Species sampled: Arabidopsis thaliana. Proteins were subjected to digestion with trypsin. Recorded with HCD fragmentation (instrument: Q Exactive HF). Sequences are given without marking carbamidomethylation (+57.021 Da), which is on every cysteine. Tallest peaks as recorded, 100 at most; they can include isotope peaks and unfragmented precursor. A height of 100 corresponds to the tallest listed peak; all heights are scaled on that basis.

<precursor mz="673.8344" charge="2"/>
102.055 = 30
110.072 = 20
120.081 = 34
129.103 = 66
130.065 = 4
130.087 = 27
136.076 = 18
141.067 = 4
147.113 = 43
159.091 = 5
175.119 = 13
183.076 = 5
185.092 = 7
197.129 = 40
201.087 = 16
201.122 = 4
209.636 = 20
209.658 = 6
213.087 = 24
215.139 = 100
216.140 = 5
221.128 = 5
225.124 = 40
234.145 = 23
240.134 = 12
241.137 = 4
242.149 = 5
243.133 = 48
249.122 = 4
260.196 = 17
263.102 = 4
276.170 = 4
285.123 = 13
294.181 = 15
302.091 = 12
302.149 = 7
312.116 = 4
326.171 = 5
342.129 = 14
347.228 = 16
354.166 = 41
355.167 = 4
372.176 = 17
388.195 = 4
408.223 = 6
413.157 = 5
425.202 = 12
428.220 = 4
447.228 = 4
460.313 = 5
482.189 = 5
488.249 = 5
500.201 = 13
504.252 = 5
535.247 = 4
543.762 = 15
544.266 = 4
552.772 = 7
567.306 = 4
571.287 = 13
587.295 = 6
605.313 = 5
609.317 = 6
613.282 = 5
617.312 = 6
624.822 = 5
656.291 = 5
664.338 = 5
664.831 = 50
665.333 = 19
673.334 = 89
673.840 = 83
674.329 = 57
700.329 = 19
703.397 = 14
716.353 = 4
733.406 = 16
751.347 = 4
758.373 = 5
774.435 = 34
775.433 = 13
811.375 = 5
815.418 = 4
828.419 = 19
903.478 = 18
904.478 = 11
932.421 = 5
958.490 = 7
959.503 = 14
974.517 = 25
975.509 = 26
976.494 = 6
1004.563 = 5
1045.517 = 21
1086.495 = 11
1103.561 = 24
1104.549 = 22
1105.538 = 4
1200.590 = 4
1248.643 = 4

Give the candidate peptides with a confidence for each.
ELEFKEYNFK
Posterior probability: 99%

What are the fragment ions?
147.113  y1
294.181  y2
408.223  y3
571.287  y4
700.329  y5
828.419  y6
488.249  y7(2+)
1104.549  y8
552.772  y8(2+)
609.317  y9(2+)
243.133  b2
372.176  b3
129.103  y1-18
130.087  y1-17
276.170  y2-18
543.762  y8-18(2+)
1200.590  y9-17
225.124  b2-18
354.166  b3-18
758.373  b6-18
102.055  a1
215.139  a2
664.831  p-18(2+)
535.247  internal-KEYN
120.081  imm(F)
136.076  imm(Y)
355.167  b3-18 iso1
544.266  y8-18(2+) iso1
665.333  p-18(2+) iso1